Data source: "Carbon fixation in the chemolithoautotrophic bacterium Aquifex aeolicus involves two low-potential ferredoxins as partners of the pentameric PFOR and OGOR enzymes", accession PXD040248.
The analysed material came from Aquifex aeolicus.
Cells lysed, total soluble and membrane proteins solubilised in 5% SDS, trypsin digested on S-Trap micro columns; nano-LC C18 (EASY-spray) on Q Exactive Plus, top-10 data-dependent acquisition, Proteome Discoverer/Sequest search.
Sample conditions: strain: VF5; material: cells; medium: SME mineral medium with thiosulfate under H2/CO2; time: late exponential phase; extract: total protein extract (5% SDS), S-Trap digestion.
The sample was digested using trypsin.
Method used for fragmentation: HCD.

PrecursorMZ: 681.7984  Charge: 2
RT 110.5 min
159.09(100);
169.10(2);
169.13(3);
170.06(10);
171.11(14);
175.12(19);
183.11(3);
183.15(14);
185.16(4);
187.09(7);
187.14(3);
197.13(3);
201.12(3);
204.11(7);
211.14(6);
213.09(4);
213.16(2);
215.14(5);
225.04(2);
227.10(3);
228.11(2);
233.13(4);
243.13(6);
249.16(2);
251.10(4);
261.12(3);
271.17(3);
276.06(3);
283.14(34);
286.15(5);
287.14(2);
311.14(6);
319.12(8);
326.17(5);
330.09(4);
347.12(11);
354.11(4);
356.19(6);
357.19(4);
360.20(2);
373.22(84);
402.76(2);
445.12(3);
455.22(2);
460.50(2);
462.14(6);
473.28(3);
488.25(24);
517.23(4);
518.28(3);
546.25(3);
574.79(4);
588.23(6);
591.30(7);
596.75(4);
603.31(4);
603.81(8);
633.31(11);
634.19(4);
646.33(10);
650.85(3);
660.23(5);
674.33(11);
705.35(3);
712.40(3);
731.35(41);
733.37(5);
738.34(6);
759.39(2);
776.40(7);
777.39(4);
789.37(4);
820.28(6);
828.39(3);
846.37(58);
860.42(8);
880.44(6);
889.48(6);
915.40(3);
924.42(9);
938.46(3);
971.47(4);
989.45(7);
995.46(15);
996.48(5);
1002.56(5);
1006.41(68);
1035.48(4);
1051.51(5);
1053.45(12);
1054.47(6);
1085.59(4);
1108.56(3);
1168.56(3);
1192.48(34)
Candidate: AVWC[+57.0215]DGWDPTR
Chance of being right: 99%
Modified residues: carbamidomethylation on C4
Elemental formula: C60H83N17O18S
Error: -0.0 ppm
Bond coverage: 8 of 10
From protein: DUF2267 domain-containing protein (aq_888, O67038)
Protein positions: 66-76
Ion assignments: 159.09 -> imm W, 373.22 -> y3, 1006.41 -> y8, 846.37 -> y7, 731.35 -> y6, 1192.48 -> y9, 488.25 -> y4, 175.12 -> y1, 171.11 -> b2, 347.12 -> int(WC[+57.0215]), 674.33 -> y5, 319.12 -> int(WC[+57.0215]-CO), 588.23 -> y9-NH3^2, 462.14 -> int(WC[+57.0215]D), 356.19 -> y3-NH3, 286.15 -> int(VW), 357.19 -> b3, 596.75 -> y9^2, 213.09 -> int(DP), 517.23 -> b4, 276.06 -> int(C[+57.0215]D)